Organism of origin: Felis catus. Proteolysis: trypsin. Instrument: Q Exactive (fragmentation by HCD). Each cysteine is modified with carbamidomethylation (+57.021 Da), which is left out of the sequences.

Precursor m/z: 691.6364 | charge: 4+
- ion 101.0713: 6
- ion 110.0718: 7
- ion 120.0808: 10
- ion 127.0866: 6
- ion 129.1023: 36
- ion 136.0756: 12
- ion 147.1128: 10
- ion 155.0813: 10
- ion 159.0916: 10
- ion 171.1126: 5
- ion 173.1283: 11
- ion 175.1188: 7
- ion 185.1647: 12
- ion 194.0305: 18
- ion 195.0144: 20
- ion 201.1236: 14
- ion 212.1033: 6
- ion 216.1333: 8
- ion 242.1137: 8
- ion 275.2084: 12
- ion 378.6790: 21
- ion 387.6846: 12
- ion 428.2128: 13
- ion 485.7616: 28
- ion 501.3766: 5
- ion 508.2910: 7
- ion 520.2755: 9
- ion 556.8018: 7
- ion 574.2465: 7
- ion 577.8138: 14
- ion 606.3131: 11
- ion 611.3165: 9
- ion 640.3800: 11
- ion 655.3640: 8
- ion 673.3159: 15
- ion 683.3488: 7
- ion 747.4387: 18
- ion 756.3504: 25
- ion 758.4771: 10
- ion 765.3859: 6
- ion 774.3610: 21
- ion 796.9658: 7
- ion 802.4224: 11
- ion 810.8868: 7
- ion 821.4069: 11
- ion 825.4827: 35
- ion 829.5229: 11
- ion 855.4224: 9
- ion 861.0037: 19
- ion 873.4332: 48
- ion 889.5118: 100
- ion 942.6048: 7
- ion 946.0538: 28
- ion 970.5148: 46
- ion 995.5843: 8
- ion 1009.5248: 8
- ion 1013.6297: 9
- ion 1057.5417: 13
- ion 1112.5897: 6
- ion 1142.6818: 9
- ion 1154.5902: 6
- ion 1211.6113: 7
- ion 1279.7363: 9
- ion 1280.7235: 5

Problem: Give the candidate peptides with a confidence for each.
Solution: {"SKDDQVTVIGAGVTLHEALAAADLLKK": 0.99}

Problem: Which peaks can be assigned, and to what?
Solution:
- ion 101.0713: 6 Q immonium
- ion 110.0718: 7 H immonium
- ion 120.0808: 10 unknown
- ion 127.0866: 6 unknown
- ion 129.1023: 36 y1-H2O+
- ion 136.0756: 12 unknown
- ion 147.1128: 10 y1+
- ion 155.0813: 10 unknown
- ion 159.0916: 10 unknown
- ion 171.1126: 5 internal IG
- ion 173.1283: 11 internal VT-CO
- ion 175.1188: 7 unknown
- ion 185.1647: 12 unknown
- ion 194.0305: 18 unknown
- ion 195.0144: 20 unknown
- ion 201.1236: 14 internal VT
- ion 212.1033: 6 unknown
- ion 216.1333: 8 b2+
- ion 242.1137: 8 unknown
- ion 275.2084: 12 y2+
- ion 378.6790: 21 b7-H2O++
- ion 387.6846: 12 b7++
- ion 428.2128: 13 b8-H2O++
- ion 485.7616: 28 unknown
- ion 501.3766: 5 y4+
- ion 508.2910: 7 unknown
- ion 520.2755: 9 unknown
- ion 556.8018: 7 unknown
- ion 574.2465: 7 b5+
- ion 577.8138: 14 unknown
- ion 606.3131: 11 unknown
- ion 611.3165: 9 unknown
- ion 640.3800: 11 y12++
- ion 655.3640: 8 unknown
- ion 673.3159: 15 b6+
- ion 683.3488: 7 unknown
- ion 747.4387: 18 y14++
- ion 756.3504: 25 b7-H2O+
- ion 758.4771: 10 y7+
- ion 765.3859: 6 unknown
- ion 774.3610: 21 b7+
- ion 796.9658: 7 y15++
- ion 802.4224: 11 b16-H2O++
- ion 810.8868: 7 unknown
- ion 821.4069: 11 unknown
- ion 825.4827: 35 y16++
- ion 829.5229: 11 y8+
- ion 855.4224: 9 b8-H2O+
- ion 861.0037: 19 y17++
- ion 873.4332: 48 b8+
- ion 889.5118: 100 y18++
- ion 942.6048: 7 y9+
- ion 946.0538: 28 y19++
- ion 970.5148: 46 unknown
- ion 995.5843: 8 y20++
- ion 1009.5248: 8 unknown
- ion 1013.6297: 9 y10+
- ion 1057.5417: 13 unknown
- ion 1112.5897: 6 unknown
- ion 1142.6818: 9 y11+
- ion 1154.5902: 6 unknown
- ion 1211.6113: 7 unknown
- ion 1279.7363: 9 y12+
- ion 1280.7235: 5 unknown

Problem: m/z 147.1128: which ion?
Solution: m/z 147.1128 represents y1+, namely the last residue (K), charge 1+.

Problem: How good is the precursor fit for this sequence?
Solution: The calculated m/z equals 691.6367; accordingly, the error equals -0.5 ppm.

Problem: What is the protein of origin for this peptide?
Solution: Transketolase (TKT, A0ABI7YVR3), residues 561 to 587.

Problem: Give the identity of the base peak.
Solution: Peak at m/z 889.5118, assigned y18++: the last 18 residues (GAGVTLHEALAAADLLKK), charge 2+.